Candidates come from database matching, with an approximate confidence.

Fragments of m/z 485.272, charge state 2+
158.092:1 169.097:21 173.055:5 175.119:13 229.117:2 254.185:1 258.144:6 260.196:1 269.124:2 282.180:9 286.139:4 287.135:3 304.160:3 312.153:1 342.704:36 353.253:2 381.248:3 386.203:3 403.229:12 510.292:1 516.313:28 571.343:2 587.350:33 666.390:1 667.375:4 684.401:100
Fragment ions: 175.119 y1 | 304.160 y2 | 403.229 y3 | 516.313 y4 | 587.350 y5 | 684.401 y6 | 342.704 y6²⁺ | 173.055 b2 | 286.139 b3 | 158.092 y1-NH3 | 287.135 y2-NH3 | 386.203 y3-NH3 | 667.375 y6-NH3 | 258.144 a3 | 169.097 int PA | 229.117 int VE | 282.180 int IPA | 381.248 int PAIV | 510.292 int PAIVE
Sequences that fit:
* DGIPAIVER	very strong
Mods: none
Explained intensity: 97%
Cleavages seen: 7 of 8
Source protein: Large ribosomal subunit protein uL2 (rplB, Q9HWD8)
Position in protein: 72-80
Measured neutral mass: 968.529 Da
Order taken from the database: D1-G2

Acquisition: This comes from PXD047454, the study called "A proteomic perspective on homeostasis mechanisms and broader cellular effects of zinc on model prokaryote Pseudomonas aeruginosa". Organism of origin: Pseudomonas aeruginosa PAO1. Recorded for this sample: material: cells; medium: M9 minimal medium; time: 16 h (mid-log phase). Digestion protease: trypsin. Spectrometer: Q Exactive.